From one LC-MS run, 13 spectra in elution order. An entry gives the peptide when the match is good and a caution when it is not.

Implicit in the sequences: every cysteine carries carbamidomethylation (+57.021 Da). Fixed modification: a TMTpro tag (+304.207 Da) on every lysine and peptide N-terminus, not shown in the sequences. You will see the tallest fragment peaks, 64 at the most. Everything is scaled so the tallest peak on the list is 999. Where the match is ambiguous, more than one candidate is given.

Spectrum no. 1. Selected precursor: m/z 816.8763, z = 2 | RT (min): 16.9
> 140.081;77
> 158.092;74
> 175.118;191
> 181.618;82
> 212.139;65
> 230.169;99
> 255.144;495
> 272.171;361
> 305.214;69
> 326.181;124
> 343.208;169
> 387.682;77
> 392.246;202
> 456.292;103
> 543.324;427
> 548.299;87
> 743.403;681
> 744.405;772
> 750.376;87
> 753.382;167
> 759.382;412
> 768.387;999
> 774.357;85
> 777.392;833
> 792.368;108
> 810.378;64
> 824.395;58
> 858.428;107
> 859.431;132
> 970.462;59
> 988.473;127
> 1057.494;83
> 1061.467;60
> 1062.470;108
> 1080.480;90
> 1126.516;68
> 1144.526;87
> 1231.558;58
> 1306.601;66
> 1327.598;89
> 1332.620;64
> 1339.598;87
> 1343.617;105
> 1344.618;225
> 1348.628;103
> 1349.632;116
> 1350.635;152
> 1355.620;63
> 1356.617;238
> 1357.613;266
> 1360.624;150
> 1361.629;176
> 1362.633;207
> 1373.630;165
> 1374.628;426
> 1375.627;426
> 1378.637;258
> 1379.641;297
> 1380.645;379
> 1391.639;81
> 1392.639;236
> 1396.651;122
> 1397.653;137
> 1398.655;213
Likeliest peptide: SSS[Phospho]EDAESLAPR
Estimated probability: 55%
Also possible: SS[Phospho]SEDAESLAPR, 40%
Labelled peaks (top candidate): 158.092 -> y1-NH3, 175.118 -> y1, 255.144 -> y2-NH3, 272.171 -> y2, 305.214 -> tag ion, 326.181 -> y3-NH3, 343.208 -> y3, 392.246 -> b1, 456.292 -> y4, 543.324 -> y5, 548.299 -> b3-H3PO4, 743.403 -> y7, 792.368 -> b5-H3PO4, 858.428 -> y8

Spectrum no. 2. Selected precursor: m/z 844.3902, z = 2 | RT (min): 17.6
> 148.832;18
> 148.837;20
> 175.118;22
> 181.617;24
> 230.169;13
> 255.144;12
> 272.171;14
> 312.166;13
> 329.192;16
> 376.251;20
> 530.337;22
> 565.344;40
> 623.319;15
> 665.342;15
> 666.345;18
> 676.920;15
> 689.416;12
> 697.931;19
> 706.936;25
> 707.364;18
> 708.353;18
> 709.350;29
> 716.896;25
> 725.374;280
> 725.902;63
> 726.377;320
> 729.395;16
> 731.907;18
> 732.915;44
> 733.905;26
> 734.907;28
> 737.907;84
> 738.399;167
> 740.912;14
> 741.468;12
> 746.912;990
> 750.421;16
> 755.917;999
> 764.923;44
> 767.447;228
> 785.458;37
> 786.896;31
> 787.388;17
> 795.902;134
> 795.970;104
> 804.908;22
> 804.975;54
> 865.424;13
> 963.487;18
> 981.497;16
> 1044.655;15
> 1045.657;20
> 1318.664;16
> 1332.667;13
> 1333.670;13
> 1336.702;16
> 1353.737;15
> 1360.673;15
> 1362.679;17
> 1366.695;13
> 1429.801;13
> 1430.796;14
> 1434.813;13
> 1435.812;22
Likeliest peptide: S[Phospho]RGPT[Phospho]PPAMGPR
Estimated probability: 90%
Labelled peaks: 175.118 -> y1, 255.144 -> y2-NH3, 272.171 -> y2, 312.166 -> y3-NH3, 329.192 -> y3, 530.337 -> b2-H3PO4, 708.353 -> y7-NH3, 725.374 -> y7, 865.424 -> b5-H3PO4

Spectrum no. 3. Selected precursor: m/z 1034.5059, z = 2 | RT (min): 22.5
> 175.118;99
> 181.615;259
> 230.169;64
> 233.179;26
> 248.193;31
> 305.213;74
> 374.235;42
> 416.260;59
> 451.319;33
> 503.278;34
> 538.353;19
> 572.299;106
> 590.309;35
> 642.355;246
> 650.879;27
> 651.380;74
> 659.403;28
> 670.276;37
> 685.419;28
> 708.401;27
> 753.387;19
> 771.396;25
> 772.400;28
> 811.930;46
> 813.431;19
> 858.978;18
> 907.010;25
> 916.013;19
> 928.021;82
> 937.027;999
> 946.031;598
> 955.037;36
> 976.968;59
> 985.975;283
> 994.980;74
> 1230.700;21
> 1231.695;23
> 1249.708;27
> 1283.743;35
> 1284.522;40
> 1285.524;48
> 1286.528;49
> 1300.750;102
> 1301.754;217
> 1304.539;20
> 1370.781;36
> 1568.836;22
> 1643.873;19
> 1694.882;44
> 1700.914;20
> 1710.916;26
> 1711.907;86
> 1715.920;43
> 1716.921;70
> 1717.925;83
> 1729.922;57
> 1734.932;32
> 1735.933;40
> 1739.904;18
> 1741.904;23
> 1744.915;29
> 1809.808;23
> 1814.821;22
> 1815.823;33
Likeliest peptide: S[Phospho]ES[Phospho]PKEPEQLR
Estimated probability: 90%
Labelled peaks: 175.118 -> y1, 305.213 -> tag ion, 416.260 -> y3, 503.278 -> b2-H3PO4, 642.355 -> y5, 650.879 -> y8++, 670.276 -> b3-H3PO4, 753.387 -> y6-H2O, 771.396 -> y6, 1300.750 -> y8

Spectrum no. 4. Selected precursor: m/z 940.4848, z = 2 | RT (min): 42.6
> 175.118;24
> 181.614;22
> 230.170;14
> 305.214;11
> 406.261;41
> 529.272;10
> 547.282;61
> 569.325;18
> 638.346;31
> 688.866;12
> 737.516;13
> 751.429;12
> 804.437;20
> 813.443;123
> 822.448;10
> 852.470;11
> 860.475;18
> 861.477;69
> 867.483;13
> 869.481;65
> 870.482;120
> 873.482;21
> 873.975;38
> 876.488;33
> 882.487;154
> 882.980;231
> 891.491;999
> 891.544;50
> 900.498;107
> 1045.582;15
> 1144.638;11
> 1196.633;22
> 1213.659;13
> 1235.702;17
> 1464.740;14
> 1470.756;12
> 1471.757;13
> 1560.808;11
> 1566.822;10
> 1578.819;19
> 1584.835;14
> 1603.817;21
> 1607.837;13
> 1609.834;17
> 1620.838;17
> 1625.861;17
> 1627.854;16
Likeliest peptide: TYS[Phospho]LGSALRPSTSR
Estimated probability: 85%
Also possible: anything else, 15%
Labelled peaks: 175.118 -> y1, 305.214 -> tag ion, 406.261 -> b1, 529.272 -> y5-H2O, 547.282 -> y5, 569.325 -> b2, 638.346 -> b3-H3PO4, 688.866 -> y13-H3PO4++, 751.429 -> b4-H3PO4, 804.437 -> b13-H3PO4++, 870.482 -> y8-NH3, 891.491 -> prec-H3PO4++, 1144.638 -> y11, 1213.659 -> y12-H3PO4, 1235.702 -> b9-H3PO4

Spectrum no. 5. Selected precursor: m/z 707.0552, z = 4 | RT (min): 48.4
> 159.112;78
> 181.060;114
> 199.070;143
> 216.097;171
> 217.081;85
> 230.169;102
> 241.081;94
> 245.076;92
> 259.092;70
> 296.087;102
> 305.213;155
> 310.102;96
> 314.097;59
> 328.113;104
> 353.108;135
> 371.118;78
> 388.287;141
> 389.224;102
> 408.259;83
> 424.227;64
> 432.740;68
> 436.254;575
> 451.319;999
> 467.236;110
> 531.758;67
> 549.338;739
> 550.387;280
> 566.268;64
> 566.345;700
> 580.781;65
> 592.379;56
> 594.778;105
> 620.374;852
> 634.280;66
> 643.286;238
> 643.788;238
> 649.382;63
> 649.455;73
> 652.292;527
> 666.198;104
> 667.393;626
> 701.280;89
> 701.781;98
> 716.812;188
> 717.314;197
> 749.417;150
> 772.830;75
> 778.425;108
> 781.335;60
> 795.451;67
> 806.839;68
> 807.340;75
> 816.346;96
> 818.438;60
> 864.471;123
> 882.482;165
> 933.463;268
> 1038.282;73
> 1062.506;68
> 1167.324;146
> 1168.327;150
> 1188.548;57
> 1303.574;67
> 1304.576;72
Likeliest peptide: MLAES[Phospho]DES[Phospho]GDEESVSQTDK
Estimated probability: 75%
Also possible: MLAES[Phospho]DESGDEES[Phospho]VSQTDK, 15%; MLAES[Phospho]DESGDEESVS[Phospho]QTDK, 5%
Labelled peaks (top candidate): 199.070 -> int(ES-H2O), 216.097 -> int(SQ), 217.081 -> int(ES), 241.081 -> int(EE-H2O), 245.076 -> int(DE), 259.092 -> int(EE), 305.213 -> tag ion, 389.224 -> y4-H2O++, 408.259 -> a1, 432.740 -> y5-H2O++, 436.254 -> b1, 451.319 -> y1, 549.338 -> b2, 566.345 -> y2, 592.379 -> a3, 620.374 -> b3, 649.382 -> y3-H2O, 667.393 -> y3, 749.417 -> b4, 778.425 -> y4-NH3, 795.451 -> y4, 818.438 -> b5-H3PO4, 864.471 -> y5-H2O, 882.482 -> y5, 933.463 -> b6-H3PO4, 1062.506 -> b7-H3PO4

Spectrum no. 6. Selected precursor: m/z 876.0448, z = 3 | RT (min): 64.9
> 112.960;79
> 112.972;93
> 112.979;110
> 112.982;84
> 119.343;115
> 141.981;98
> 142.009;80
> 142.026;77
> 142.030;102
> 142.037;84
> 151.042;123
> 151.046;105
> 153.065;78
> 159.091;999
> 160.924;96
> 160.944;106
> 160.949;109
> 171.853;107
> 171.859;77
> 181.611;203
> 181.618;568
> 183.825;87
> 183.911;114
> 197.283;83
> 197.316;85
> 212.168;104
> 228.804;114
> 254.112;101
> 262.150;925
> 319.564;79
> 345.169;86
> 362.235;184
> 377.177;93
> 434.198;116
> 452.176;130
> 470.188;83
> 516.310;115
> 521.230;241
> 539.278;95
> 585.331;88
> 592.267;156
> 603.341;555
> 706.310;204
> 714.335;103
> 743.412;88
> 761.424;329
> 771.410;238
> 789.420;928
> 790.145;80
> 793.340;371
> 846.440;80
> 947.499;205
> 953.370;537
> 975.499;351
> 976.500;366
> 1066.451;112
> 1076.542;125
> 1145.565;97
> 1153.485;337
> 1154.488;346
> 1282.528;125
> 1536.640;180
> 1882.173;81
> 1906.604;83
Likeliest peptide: GPGSWWTS[Phospho]TESLCSNASGDSR
Estimated probability: 65%
Also possible: GPGSWWTST[Phospho]ESLCSNASGDSR, 30%
Labelled peaks (top candidate): 159.091 -> imm. W, 262.150 -> y2, 362.235 -> b1, 377.177 -> y3, 434.198 -> y4, 516.310 -> b3, 521.230 -> y5, 585.331 -> b4-H2O, 592.267 -> y6, 603.341 -> b4, 706.310 -> y7, 761.424 -> a5, 771.410 -> b5-H2O, 789.420 -> b5, 793.340 -> y8, 947.499 -> a6, 953.370 -> y9, 975.499 -> b6, 976.500 -> b6 isotope, 1066.451 -> y10, 1076.542 -> b7, 1145.565 -> b8-H3PO4, 1153.485 -> y11, 1154.488 -> y11 isotope, 1282.528 -> y12

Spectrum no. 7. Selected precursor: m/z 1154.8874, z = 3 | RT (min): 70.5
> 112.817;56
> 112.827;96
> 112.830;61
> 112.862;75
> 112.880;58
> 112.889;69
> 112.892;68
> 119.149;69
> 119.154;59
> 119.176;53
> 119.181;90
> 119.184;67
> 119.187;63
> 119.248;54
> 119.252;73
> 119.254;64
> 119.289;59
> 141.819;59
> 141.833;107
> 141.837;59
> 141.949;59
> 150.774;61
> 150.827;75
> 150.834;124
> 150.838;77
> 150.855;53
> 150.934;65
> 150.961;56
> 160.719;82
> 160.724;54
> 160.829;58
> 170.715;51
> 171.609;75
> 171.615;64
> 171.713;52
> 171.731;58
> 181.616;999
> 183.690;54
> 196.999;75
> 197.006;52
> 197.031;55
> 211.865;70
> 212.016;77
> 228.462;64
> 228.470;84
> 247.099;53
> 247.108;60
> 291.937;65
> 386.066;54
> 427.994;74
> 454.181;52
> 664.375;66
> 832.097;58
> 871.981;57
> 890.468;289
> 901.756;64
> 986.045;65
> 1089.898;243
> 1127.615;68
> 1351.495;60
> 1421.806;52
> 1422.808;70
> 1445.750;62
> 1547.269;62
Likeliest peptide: EKPELSEPSHLNGPS[Phospho]S[Phospho]DPEAAFLSR
Estimated probability: 50%
Also possible: anything else, 50%
Labelled peaks: 664.375 -> y6, 871.981 -> b10++, 890.468 -> y8, 1421.806 -> b7, 1422.808 -> b7 isotope

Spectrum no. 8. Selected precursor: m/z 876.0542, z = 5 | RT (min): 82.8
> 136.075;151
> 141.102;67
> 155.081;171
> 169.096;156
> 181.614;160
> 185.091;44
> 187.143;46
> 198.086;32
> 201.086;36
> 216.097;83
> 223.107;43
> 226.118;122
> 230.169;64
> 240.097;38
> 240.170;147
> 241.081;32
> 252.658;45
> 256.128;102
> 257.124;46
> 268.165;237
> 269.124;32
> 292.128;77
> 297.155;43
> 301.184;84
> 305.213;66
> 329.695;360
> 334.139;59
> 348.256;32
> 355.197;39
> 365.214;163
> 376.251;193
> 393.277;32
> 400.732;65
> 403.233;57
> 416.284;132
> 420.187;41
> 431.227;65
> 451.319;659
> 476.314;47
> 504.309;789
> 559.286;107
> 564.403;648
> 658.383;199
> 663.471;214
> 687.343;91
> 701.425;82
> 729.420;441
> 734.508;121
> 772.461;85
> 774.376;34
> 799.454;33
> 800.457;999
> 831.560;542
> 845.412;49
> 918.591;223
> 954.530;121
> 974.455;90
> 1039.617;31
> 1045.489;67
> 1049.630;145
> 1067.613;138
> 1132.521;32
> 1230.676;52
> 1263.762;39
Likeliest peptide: AQPGAAPGIYQQSAEASSSQGTAANSQSYTIMSPAVLK
Estimated probability: 90%
Labelled peaks: 136.075 -> imm. Y, 141.102 -> int(AP-CO), 155.081 -> int(PG), 169.096 -> int(AP), 185.091 -> int(SP), 198.086 -> int(QS-H2O), 201.086 -> int(AE), 216.097 -> int(QS), 226.118 -> int(QP), 256.128 -> int(SPA), 257.124 -> int(QQ), 268.165 -> int(PGI), 292.128 -> int(YQ), 297.155 -> int(PGAA), 305.213 -> tag ion, 348.256 -> a1, 355.197 -> int(SPAV), 376.251 -> b1, 416.284 -> y5++, 420.187 -> int(YQQ), 431.227 -> int(PGIY), 451.319 -> y1, 476.314 -> a2, 504.309 -> b2, 559.286 -> int(PGIYQ), 564.403 -> y2, 658.383 -> b4, 663.471 -> y3, 687.343 -> int(PGIYQQ), 701.425 -> a5, 729.420 -> b5, 734.508 -> y4, 772.461 -> a6, 800.457 -> b6, 831.560 -> y5, 918.591 -> y6, 954.530 -> b8, 1039.617 -> a9, 1049.630 -> y7, 1067.613 -> b9, 1230.676 -> b10, 1263.762 -> y9

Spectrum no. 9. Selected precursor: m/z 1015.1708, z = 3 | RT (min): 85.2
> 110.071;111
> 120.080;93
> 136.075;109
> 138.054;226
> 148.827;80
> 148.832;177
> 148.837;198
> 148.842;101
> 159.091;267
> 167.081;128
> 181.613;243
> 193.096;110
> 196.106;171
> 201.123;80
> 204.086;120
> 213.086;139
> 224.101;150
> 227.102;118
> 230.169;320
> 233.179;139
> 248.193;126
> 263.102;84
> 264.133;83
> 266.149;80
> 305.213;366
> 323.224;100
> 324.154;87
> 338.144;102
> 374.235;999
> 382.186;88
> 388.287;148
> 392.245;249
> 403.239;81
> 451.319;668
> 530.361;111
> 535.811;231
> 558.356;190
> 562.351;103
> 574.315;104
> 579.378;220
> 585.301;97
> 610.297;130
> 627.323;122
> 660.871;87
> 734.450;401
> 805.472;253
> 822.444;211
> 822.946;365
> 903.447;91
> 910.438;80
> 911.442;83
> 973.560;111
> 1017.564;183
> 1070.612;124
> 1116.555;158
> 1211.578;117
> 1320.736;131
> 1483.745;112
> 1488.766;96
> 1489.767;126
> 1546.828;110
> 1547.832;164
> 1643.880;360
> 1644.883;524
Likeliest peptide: SPNGS[Phospho]SSVNWPPEFRPGEPWK
Estimated probability: 35%
Also possible: S[Phospho]PNGSSSVNWPPEFRPGEPWK, 30%; SPNGSS[Phospho]SVNWPPEFRPGEPWK, 20%; SPNGSSS[Phospho]VNWPPEFRPGEPWK, 5%
Labelled peaks (top candidate): 120.080 -> imm. F, 159.091 -> imm. W, 305.213 -> tag ion, 324.154 -> int(PPE), 392.245 -> b1, 451.319 -> y1, 627.323 -> int(PPEFR), 660.871 -> y8++, 734.450 -> y3, 822.444 -> y11++, 822.946 -> y11++ isotope, 903.447 -> b7-H3PO4, 1017.564 -> y6, 1116.555 -> b9-H3PO4, 1320.736 -> y8, 1546.828 -> y10, 1547.832 -> y10 isotope, 1643.880 -> y11, 1644.883 -> y11 isotope

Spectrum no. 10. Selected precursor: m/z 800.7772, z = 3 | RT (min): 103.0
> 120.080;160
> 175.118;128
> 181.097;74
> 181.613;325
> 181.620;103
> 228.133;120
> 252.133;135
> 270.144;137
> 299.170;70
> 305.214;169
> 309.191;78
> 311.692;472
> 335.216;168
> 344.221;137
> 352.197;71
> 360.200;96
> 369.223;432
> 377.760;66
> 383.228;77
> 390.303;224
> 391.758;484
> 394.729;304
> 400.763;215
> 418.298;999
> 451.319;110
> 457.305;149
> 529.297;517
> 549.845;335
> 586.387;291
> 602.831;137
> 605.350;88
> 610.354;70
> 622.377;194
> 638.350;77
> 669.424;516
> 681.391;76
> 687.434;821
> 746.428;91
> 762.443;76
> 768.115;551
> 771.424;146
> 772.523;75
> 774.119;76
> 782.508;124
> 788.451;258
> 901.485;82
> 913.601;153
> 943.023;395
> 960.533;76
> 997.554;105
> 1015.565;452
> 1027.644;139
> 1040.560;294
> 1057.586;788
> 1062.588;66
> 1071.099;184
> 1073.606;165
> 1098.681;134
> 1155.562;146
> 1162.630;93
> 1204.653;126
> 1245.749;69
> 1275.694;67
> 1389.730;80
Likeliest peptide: LPATLLNAFPTAPS[Phospho]PRPPR
Estimated probability: 99%
Labelled peaks: 120.080 -> imm. F, 175.118 -> y1, 228.133 -> int(LN), 252.133 -> int(PAT-H2O), 270.144 -> int(PAT), 299.170 -> int(LNA), 305.214 -> tag ion, 311.692 -> y5++, 352.197 -> y3-NH3, 369.223 -> y3, 383.228 -> int(PATL), 390.303 -> a1, 394.729 -> y7-H3PO4++, 418.298 -> b1, 529.297 -> y10-H3PO4++, 586.387 -> b3, 602.831 -> y11-H3PO4++, 605.350 -> y5-NH3, 610.354 -> int(PATLLN), 622.377 -> y5, 638.350 -> y12-H3PO4++, 669.424 -> b4-H2O, 687.434 -> b4, 768.115 -> prec-H3PO4+++, 782.508 -> b5-H2O, 788.451 -> y7-H3PO4, 913.601 -> b6, 943.023 -> y18-H3PO4++, 960.533 -> y9-H3PO4, 1027.644 -> b7, 1057.586 -> y10-H3PO4, 1098.681 -> b8, 1155.562 -> y10, 1204.653 -> y11-H3PO4, 1245.749 -> b9, 1275.694 -> y12-H3PO4, 1389.730 -> y13-H3PO4

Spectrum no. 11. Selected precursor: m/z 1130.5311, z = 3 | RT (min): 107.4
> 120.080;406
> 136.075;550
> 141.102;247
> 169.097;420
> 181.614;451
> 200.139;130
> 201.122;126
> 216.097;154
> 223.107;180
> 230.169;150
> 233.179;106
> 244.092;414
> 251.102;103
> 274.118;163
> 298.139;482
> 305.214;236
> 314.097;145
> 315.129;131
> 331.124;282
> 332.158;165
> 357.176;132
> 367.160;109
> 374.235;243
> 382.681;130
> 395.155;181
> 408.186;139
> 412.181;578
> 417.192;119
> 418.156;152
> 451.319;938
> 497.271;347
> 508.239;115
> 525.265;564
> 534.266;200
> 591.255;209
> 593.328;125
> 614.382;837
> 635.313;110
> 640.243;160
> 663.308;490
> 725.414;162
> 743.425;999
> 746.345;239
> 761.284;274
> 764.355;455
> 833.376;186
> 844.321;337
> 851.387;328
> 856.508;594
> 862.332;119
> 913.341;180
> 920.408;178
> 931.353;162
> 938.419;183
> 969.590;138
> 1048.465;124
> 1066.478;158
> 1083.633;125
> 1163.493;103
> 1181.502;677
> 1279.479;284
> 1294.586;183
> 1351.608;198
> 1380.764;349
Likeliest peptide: S[Phospho]CETSSQDLGFSYYPAENLIEYK
Estimated probability: 99%
Labelled peaks: 120.080 -> imm. F, 136.075 -> imm. Y, 141.102 -> int(PA-CO), 169.097 -> int(PA), 216.097 -> int(SQ), 223.107 -> int(SY-CO), 244.092 -> int(QD), 251.102 -> int(SY), 298.139 -> int(PAE), 305.214 -> tag ion, 315.129 -> int(AEN), 331.124 -> int(SQD), 332.158 -> int(YPA), 357.176 -> int(QDL), 412.181 -> int(PAEN), 418.156 -> int(SSQD), 451.319 -> y1, 525.265 -> int(PAENL), 534.266 -> b2-H3PO4, 614.382 -> y2, 663.308 -> b3-H3PO4, 725.414 -> y3-H2O, 743.425 -> y3, 761.284 -> b3, 764.355 -> b4-H3PO4, 844.321 -> b4-H2O, 851.387 -> b5-H3PO4, 856.508 -> y4, 862.332 -> b4, 931.353 -> b5-H2O, 938.419 -> b6-H3PO4, 969.590 -> y5, 1066.478 -> b7-H3PO4, 1083.633 -> y6, 1181.502 -> b8-H3PO4, 1279.479 -> b8, 1294.586 -> b9-H3PO4, 1351.608 -> b10-H3PO4, 1380.764 -> y9

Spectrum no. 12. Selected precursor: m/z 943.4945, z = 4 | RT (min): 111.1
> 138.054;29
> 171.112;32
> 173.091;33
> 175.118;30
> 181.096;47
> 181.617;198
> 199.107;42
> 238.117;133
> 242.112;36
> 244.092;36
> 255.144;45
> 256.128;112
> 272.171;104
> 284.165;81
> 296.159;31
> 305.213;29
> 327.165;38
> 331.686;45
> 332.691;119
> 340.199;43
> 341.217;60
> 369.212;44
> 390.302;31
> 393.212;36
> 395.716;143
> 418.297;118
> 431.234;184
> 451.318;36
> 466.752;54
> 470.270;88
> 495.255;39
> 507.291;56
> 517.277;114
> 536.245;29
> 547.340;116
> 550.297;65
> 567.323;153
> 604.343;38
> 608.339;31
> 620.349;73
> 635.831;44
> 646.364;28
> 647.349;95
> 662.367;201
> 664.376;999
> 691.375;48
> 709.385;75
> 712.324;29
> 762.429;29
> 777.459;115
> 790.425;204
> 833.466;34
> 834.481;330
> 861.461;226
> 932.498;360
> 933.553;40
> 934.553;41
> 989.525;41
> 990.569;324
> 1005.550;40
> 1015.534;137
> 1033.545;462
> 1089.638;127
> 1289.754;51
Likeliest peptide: LEDQAATPT[Phospho]GLGSLTPSAAGSTASLVGVGLPPPTPR
Estimated probability: 30%
Also possible: LEDQAATPTGLGSLT[Phospho]PSAAGSTASLVGVGLPPPTPR, 25%; LEDQAATPTGLGSLTPSAAGS[Phospho]TASLVGVGLPPPTPR, 10%; LEDQAATPTGLGSLTPS[Phospho]AAGSTASLVGVGLPPPTPR, 10%; anything else, 25%
Labelled peaks (top candidate): 171.112 -> int(GL), 173.091 -> int(AT), 175.118 -> y1, 181.096 -> int(TP-H2O), 199.107 -> int(TP), 238.117 -> int(PSA-H2O), 244.092 -> int(DQ), 255.144 -> y2-NH3, 256.128 -> int(PSA), 272.171 -> y2, 284.165 -> y5++, 296.159 -> int(PPT), 305.213 -> tag ion, 327.165 -> int(PSAA), 332.691 -> y6++, 390.302 -> a1, 393.212 -> int(PPPT), 418.297 -> b1, 470.270 -> y4, 547.340 -> b2, 550.297 -> y5-NH3, 567.323 -> y5, 646.364 -> y6-H2O, 647.349 -> y6-NH3, 662.367 -> b3, 664.376 -> y6, 762.429 -> a4, 777.459 -> y7, 790.425 -> b4, 833.466 -> a5, 834.481 -> y8, 861.461 -> b5, 932.498 -> b6, 933.553 -> y9, 934.553 -> y9 isotope, 990.569 -> y10, 1005.550 -> a7, 1015.534 -> b7-H2O, 1033.545 -> b7, 1089.638 -> y11, 1289.754 -> y13

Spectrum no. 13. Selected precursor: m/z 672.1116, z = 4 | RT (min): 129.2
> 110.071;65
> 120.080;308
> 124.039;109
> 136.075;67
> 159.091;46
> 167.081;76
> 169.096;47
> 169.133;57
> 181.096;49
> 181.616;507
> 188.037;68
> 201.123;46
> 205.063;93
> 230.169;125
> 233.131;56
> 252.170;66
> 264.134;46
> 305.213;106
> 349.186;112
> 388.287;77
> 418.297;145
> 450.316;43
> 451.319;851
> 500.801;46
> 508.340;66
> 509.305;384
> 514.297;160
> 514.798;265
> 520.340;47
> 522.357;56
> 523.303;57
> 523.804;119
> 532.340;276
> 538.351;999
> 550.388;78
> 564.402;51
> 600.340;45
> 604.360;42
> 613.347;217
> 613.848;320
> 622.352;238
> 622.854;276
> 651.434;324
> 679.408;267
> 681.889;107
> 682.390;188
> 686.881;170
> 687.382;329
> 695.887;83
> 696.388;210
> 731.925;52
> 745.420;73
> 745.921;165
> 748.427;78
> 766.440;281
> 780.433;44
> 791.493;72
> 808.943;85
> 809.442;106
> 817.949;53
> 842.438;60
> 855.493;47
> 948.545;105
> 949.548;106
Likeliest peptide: LNFSIS[Phospho]PPTFVSGVGM[Oxidation]LSK
Estimated probability: 98%
Labelled peaks: 120.080 -> imm. F, 305.213 -> tag ion, 418.297 -> b1, 451.319 -> y1, 520.340 -> y2-H2O, 532.340 -> b2, 538.351 -> y2, 651.434 -> y3, 679.408 -> b3, 748.427 -> b4-H2O, 766.440 -> b4, 791.493 -> y5-CH4SO, 855.493 -> y5, 948.545 -> b6-H3PO4, 949.548 -> b6-H3PO4 isotope

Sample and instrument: Taxonomy: Homo sapiens. The study asks how inhibition of Aurora kinase B with barasertib changes protein phosphorylation in wild-type and Cdh1 mutant RPE1 cells. Conditions were multiplexed with TMT16 labelling, and phosphopeptides were enriched and analysed; both runs hold the pooled labelled mix. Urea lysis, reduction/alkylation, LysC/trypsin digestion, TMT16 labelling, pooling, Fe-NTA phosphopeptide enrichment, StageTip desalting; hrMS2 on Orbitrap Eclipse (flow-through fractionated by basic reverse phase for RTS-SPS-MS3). Sample details: strain: RPE1; material: cells; tmt mix: wild type and Cdh1 mutant, barasertib and untreated. Digestion of the proteins employed trypsin. Fragmentation was carried out by HCD, with Orbitrap Eclipse as the instrument.